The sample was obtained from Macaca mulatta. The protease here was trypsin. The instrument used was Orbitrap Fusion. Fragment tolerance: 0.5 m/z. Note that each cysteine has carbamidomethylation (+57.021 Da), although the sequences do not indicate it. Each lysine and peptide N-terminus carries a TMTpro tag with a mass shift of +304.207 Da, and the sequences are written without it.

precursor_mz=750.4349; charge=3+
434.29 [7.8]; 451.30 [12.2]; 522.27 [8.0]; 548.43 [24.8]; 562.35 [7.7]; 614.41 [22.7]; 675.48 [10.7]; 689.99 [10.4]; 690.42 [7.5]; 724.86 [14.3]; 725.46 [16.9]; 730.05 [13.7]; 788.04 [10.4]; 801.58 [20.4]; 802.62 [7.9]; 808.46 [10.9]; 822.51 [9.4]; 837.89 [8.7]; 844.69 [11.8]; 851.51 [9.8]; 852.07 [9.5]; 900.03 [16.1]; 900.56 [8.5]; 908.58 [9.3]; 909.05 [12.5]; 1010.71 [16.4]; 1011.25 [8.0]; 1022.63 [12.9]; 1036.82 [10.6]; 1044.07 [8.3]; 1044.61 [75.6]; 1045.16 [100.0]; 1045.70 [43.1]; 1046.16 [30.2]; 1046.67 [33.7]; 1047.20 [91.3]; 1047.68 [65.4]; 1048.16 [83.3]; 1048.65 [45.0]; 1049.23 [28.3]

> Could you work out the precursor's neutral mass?
(m/z − 1.00728) × 3 = 2248.283 Da.

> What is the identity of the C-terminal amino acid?
It is lysine (K).

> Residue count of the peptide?
Peptide length = 16 residues.

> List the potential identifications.
#1 EQLFAEAAGARPGVPK (confident)

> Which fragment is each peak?
434.29 b1+ | 451.30 y1+ | 548.43 y2+ | 562.35 b2+ | 614.41 y10++ | 675.48 b3+ | 724.86 b11++ | 788.04 y13++ | 801.58 y5+ | 802.62 y5+ iso1 | 822.51 b4+ | 844.69 y14++ | 851.51 b14++ | 908.58 y15++ | 1010.71 y7-H2O+ | 1022.63 b6+

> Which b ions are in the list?
b1, b2, b3, b4, b6, b11 and b14.

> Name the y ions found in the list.
y1, y2, y5, y10, y13, y14 and y15.

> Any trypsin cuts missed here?
Zero missed sites.